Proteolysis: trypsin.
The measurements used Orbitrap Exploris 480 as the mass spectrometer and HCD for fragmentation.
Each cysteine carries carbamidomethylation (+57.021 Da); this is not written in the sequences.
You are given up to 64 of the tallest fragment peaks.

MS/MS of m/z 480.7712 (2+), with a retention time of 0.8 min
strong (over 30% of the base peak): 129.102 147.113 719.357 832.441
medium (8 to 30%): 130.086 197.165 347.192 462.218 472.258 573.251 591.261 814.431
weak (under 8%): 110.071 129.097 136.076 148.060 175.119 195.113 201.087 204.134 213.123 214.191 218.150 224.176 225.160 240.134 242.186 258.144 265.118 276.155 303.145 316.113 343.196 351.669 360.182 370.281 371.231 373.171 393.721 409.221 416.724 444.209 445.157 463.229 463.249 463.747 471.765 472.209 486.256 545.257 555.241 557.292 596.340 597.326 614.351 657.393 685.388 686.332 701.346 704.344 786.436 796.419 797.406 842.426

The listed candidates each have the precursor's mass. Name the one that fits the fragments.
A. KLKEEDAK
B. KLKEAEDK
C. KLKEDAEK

It's C: KLKEDAEK. b and y ions matched in the spectrum: 11 for A, 10 for B and 15 for C.

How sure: high
Labelled peaks:
147.113  y1
276.155  y2
347.192  y3
462.218  y4
591.261  y5
719.357  y6
360.182  y6 2+
832.441  y7
416.724  y7 2+
242.186  b2
370.281  b3
614.351  b5
685.388  b6
343.196  b6 2+
814.431  b7
129.102  y1-H2O
130.086  y1-NH3
258.144  y2-H2O
444.209  y4-H2O
573.251  y5-H2O
701.346  y6-H2O
351.669  y6-NH3 2+
224.176  b2-H2O
225.160  b2-NH3
596.340  b5-H2O
597.326  b5-NH3
796.419  b7-H2O
797.406  b7-NH3
214.191  a2
657.393  a6
786.436  a7
471.765  precursor-H2O 2+
472.258  precursor-NH3 2+
201.087  int. AE
316.113  int. EDA
371.231  int. LKE
373.171  int. KED
445.157  int. EDAE
486.256  int. LKED